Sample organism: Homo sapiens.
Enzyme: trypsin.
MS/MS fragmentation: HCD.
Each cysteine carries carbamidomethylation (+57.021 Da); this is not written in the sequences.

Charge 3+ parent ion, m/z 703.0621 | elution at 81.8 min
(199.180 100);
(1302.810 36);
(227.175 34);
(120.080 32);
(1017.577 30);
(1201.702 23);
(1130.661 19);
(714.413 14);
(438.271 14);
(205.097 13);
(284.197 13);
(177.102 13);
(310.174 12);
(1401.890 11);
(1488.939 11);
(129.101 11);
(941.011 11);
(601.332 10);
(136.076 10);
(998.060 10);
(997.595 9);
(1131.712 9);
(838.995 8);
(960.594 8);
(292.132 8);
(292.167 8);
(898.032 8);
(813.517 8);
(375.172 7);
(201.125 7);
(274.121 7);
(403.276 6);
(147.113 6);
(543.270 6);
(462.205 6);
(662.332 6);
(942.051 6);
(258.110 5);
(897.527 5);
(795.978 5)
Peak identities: y1 (147.11) | y2 (310.17) | y3 (438.27) | y4 (601.33) | y5 (714.41) | y8 (1017.58) | y9 (1130.66) | y10 (1201.70) | y17^2 (941.01) | b2 (227.18) | b3 (284.20) | y1-H2O (129.10) | y2-H2O (292.17) | a2 (199.18) | internal GF-CO (177.10) | internal VT (201.13) | internal GF (205.10) | internal GFS (292.13) | immonium F (120.08) | immonium Y (136.08)
ID: IIGFSTSVTALGFVLYKYK
Confidence: 99%
Molecular formula: C103H159N21O26
Mass error: -5.7 ppm
Matched intensity: 69%
Protein's organism: Homo sapiens
Neutral mass: 2106.164 Da